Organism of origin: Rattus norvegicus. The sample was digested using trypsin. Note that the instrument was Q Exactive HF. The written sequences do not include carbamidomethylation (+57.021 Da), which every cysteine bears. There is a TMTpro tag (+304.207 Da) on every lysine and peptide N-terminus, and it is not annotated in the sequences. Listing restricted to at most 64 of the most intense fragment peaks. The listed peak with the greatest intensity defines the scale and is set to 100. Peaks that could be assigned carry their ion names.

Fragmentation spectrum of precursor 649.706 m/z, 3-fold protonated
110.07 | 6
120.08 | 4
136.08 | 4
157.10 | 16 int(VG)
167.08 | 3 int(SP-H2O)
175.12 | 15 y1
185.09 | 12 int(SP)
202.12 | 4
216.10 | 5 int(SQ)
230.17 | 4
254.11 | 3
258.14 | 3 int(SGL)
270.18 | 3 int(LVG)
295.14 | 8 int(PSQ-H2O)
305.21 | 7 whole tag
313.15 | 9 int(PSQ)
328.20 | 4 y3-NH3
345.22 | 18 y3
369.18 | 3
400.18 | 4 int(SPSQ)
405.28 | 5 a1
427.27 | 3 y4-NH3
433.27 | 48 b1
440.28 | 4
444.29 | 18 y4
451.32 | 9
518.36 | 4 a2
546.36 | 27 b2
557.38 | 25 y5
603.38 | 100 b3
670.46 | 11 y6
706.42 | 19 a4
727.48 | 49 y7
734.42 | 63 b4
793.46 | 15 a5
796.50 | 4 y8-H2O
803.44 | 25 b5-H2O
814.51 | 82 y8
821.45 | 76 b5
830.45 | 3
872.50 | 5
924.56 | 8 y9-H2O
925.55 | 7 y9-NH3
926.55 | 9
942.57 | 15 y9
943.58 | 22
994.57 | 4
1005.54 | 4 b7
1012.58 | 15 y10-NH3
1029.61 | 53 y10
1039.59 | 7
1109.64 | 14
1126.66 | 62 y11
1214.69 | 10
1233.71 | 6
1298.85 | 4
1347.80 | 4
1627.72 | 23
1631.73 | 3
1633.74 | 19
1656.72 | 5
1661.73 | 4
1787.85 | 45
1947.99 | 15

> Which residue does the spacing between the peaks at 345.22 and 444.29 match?
That is a gap of 99.07, so it matches valine (V) (residue mass 99.07).

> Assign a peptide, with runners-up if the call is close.
  QLGMSPSQSGLLVGIR [firm, 99%]

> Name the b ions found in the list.
b1, b2, b3, b4, b5 and b7.

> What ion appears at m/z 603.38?
m/z 603.38 is b3: the first 3 residues (QLG), charge 1+.

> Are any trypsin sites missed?
No.

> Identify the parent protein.
Major facilitator superfamily domain-containing protein 6 (Mfsd6, A6INV8), residues 96 to 111.